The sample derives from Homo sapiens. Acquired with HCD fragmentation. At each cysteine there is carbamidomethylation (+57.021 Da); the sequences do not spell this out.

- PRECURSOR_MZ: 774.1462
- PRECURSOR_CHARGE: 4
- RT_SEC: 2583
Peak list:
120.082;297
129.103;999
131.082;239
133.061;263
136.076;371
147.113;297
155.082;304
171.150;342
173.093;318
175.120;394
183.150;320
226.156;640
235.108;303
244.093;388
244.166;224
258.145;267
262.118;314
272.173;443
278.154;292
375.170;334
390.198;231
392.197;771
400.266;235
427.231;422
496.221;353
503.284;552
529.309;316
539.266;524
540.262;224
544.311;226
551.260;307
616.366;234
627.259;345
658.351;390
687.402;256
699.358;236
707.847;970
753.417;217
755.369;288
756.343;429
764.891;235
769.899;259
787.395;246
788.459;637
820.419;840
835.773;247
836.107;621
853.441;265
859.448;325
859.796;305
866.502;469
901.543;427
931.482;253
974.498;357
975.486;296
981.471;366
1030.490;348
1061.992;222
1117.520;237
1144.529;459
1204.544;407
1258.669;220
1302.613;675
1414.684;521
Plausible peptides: {"ATESEAPLKEDGLLPKPLSSGGEEEEKPR": "very strong"}
Modified residues: none | Molecular formula: C132H217N35O50 | Residues the ladder does not order: A1-T2, S4-E5, P7-L14, P15-K16, P17-L18, G21-E23
Interpreted peaks: [(155.08, "b2-H2O"), (173.09, "b2"), (175.12, "y1"), (244.09, "GGE internal"), (272.17, "y2"), (400.27, "y3"), (529.31, "y4"), (658.35, "y5"), (707.85, "y13++"), (769.90, "precursor-NH3++++"), (787.40, "y6"), (820.42, "y15++"), (835.77, "y23+++"), (836.11, "y23+++ isotope"), (859.45, "y24+++"), (931.48, "y26+++"), (974.50, "y27+++"), (1030.49, "y9"), (1117.52, "y10"), (1204.54, "y11"), (1414.68, "y13")]